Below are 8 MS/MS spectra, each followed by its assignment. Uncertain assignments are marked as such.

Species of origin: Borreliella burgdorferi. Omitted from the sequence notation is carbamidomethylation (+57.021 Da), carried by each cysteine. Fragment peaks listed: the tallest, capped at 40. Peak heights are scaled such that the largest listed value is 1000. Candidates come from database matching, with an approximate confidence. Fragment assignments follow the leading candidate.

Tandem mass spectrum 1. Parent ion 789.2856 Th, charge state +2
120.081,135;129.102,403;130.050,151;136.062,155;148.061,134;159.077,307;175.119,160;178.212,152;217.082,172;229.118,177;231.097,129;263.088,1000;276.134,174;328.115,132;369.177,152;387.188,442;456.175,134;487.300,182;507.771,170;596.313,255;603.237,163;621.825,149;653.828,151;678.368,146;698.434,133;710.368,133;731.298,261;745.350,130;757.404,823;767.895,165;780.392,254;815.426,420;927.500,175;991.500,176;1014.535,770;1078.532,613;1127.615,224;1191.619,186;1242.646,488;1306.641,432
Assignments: no assignments
Peptide: no confident match

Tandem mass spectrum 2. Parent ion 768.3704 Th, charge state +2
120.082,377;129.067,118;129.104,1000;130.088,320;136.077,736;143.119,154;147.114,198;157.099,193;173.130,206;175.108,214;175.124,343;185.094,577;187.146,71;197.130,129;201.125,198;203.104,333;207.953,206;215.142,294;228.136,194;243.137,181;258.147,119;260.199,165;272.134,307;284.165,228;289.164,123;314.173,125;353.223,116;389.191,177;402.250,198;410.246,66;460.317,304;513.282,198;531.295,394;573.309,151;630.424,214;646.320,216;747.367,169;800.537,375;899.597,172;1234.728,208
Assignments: no assignments
Peptide: no peptide assigned

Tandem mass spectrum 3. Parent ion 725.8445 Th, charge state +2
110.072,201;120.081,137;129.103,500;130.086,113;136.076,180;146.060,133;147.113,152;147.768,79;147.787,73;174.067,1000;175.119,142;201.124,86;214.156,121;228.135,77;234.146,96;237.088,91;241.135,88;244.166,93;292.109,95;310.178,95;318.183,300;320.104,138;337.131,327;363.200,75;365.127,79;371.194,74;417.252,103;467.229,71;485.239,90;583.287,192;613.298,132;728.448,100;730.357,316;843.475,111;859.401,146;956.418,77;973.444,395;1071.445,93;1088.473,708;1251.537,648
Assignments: no assignments
Peptide: unassigned

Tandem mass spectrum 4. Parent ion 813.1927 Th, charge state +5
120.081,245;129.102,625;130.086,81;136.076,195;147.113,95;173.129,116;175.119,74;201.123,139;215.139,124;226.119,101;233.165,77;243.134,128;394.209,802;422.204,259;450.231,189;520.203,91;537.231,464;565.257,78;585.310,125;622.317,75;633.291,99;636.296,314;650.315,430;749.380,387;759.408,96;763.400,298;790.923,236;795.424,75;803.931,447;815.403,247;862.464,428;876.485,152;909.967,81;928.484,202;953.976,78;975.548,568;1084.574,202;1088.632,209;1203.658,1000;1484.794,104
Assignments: no assignments
Peptide: no confident match

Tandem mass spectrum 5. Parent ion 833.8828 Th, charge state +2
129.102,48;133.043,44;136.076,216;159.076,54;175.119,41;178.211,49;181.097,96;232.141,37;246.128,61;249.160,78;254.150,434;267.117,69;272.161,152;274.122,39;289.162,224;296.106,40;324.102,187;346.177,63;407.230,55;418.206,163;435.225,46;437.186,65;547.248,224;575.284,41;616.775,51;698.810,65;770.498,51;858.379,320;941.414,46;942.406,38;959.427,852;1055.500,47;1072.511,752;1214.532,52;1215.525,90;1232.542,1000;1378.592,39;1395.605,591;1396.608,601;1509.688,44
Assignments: no assignments
Peptide: no confident match

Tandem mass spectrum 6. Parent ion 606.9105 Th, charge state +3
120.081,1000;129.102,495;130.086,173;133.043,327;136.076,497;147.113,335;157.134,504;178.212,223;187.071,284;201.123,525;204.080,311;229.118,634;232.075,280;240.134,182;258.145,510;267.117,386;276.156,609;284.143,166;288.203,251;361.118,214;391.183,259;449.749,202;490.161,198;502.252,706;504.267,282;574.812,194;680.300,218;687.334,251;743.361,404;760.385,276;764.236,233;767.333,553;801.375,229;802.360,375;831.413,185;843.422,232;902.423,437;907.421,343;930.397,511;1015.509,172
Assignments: no assignments
Peptide: no peptide assigned

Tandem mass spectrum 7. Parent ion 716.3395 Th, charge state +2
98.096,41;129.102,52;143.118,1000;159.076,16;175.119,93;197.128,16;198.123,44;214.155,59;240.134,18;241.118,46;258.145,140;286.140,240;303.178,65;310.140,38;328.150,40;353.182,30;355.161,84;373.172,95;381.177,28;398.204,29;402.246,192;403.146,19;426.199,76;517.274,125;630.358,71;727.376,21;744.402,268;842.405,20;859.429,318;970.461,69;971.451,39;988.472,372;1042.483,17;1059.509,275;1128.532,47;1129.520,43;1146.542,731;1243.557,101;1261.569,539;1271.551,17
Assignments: no assignments
Peptide: unidentified

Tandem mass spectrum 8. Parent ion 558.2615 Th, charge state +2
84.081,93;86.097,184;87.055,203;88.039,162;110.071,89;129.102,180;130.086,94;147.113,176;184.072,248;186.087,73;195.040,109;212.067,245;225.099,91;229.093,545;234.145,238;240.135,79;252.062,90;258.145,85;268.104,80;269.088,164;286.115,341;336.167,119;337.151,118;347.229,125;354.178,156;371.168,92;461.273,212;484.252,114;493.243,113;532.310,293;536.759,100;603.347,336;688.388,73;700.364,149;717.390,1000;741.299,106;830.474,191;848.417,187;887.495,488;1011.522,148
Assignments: no assignments
Peptide: no peptide assigned